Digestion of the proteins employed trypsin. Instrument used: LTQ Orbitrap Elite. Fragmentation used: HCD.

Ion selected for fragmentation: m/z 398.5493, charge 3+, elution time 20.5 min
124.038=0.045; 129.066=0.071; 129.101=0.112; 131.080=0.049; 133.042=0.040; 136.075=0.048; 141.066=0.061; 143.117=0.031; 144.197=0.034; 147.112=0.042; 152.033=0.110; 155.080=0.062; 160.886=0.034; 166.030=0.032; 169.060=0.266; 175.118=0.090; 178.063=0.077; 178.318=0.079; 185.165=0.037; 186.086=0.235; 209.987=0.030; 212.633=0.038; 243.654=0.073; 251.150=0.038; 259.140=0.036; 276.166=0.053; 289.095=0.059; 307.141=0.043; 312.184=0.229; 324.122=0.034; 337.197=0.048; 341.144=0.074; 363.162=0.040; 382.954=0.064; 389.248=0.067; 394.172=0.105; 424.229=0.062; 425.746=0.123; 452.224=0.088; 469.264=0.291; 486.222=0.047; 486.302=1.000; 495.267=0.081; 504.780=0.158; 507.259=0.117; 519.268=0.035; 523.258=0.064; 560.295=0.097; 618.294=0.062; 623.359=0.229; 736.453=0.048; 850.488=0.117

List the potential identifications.
GQASGGLHPITR (confidence 0.99)

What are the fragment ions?
486.302  y4
469.264  y9^2
169.060  b2-NH3
186.086  b2
312.184  y5^2
623.359  y5
504.780  y10^2
425.746  y8^2
850.488  y8
560.295  y11-NH3^2
175.118  y1
243.654  y4^2
389.248  y3
276.166  y2
736.453  y6
251.150  internal LH
259.140  y2-NH3

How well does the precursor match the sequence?
The calculated m/z is 398.5510, so the error is -4.3 ppm.

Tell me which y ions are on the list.
y1, y2, y3, y4, y5, y6, y8, y9 and y10.

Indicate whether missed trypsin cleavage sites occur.
None.